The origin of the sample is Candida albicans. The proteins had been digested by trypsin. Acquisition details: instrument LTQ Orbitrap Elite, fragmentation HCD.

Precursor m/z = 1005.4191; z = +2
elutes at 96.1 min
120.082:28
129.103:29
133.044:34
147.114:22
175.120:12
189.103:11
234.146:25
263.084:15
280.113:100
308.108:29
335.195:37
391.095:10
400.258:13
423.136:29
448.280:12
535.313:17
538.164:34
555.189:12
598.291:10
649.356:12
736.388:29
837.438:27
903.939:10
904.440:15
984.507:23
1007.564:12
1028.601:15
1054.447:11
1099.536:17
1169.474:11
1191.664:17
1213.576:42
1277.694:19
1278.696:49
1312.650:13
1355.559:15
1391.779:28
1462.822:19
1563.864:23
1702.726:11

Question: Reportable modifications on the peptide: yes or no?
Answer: Yes. The peptide carries the following: carbamidomethylation on C1 and carbamidomethylation on C5.

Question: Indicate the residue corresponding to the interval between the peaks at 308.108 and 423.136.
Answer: A gap of 115.028 fits aspartate (D), residue mass 115.027.

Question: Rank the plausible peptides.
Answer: C(cam)FDDC(cam)VNDFTSNSLTSK
Match probability: 99%

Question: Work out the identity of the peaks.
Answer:
147.114 y1
234.146 y2
335.195 y3
448.280 y4
535.313 y5
649.356 y6
736.388 y7
837.438 y8
984.507 y9
1099.536 y10
1213.576 y11
1312.650 y12
1702.726 y15
308.108 b2
423.136 b3
538.164 b4
129.103 y1-H2O
598.291 y11-H2O^2+
133.044 a1
280.113 a2
391.095 internal-DDC(cam)
120.082 imm(F)

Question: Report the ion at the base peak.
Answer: The signal at m/z 280.113 is annotated a2: the first 2 residues (CF), charge 1+, minus CO.

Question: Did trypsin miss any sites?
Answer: No, none.